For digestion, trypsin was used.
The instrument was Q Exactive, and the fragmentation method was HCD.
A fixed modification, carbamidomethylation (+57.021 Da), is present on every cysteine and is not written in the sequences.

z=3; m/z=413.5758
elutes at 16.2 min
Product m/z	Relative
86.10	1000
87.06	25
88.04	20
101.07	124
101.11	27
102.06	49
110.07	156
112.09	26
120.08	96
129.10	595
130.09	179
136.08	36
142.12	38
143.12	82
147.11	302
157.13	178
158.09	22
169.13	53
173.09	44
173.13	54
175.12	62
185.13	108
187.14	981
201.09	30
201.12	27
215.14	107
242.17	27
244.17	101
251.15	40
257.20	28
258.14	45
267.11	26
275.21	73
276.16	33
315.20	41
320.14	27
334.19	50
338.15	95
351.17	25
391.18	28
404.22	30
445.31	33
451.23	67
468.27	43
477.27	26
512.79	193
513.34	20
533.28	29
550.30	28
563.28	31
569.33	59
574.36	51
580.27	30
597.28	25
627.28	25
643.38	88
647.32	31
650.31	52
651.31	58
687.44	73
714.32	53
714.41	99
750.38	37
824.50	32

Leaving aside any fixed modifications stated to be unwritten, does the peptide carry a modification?
None.

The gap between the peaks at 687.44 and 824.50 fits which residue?
Between the peaks lies a gap of 137.06, matching histidine (H), for which the residue mass is 137.06.

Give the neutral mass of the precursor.
The value is 1237.706 Da, the product of (m/z − 1.00728) and 3.

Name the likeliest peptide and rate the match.
TLAEHLEAVKK
Confidence: confident, 99%

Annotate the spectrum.
* 86.10 = L/I immonium
* 187.14 = a2
* 129.10 = y1-H2O
* 147.11 = y1
* 512.79 = y9^2+
* 130.09 = y1-NH3
* 157.13 = int(LA-CO)
* 110.07 = H immonium
* 185.13 = int(LA)
* 215.14 = b2
* 338.15 = int(AEH)
* 275.21 = y2
* 687.44 = y6
* 451.23 = int(LAEH)
* 569.33 = y10^2+
* 574.36 = y5
* 102.06 = E immonium
* 173.09 = int(AE-CO)
* 468.27 = y8-H2O^2+
* 251.15 = int(HL)
* 445.31 = y4
* 824.50 = y7
* 201.09 = int(AE)
* 257.20 = y2-H2O
* 101.11 = K immonium
* 320.14 = int(AEH-H2O)
* 267.11 = int(EH)
* 477.27 = y8^2+

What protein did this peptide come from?
Endolytic murein transglycosylase (mltG, A3DE61, Acetivibrio thermocellus), residues 359 to 369.

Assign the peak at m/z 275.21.
What appears at m/z 275.21 is y2, namely the last 2 residues (KK), charge 1+.

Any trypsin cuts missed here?
Cleavage was missed after K10, for a total of 1.

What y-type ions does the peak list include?
y1, y2, y4, y5, y6, y7, y8, y9 and y10.